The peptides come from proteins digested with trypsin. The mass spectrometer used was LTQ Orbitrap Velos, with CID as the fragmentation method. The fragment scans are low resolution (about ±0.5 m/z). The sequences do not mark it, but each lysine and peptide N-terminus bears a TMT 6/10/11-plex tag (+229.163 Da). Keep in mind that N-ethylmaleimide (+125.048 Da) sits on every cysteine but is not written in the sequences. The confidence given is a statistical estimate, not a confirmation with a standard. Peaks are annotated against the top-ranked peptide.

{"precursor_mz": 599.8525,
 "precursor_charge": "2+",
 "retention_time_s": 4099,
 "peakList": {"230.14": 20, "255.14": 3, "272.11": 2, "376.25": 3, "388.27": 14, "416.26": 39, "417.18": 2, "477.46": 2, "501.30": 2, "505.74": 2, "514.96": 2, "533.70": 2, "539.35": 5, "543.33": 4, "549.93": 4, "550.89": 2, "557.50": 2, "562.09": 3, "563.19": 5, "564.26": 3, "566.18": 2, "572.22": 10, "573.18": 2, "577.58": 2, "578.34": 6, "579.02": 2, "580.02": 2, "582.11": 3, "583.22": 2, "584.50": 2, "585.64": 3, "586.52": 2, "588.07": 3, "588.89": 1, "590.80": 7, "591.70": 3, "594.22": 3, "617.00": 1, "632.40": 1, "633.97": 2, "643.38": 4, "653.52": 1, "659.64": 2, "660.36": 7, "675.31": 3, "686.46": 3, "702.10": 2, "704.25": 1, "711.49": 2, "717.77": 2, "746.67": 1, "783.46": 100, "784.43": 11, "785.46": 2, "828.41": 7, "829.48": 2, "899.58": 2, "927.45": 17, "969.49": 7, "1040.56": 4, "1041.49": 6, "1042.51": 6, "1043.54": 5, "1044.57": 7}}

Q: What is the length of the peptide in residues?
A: Number of residues: 8.

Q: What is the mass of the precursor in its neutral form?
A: Neutral mass: 1197.690 Da; formula: (m/z − 1.00728) × 2.

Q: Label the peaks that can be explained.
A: 255.14 (y2-NH3), 272.11 (y2), 388.27 (a1), 416.26 (b1), 417.18 (b1 isotope), 539.35 (y5), 590.80 (parent-H2O 2+), 643.38 (b3-NH3), 660.36 (b3), 686.46 (y6), 783.46 (y7), 784.43 (y7 isotope), 828.41 (b5), 829.48 (b5 isotope), 899.58 (a6), 927.45 (b6)

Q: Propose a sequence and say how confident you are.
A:
  WPFPAVPR, probability 98%

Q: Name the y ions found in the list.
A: y2, y5, y6 and y7.

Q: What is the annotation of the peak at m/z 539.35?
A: m/z 539.35 is identified as y5, representing the last 5 residues (PAVPR), charge 1+.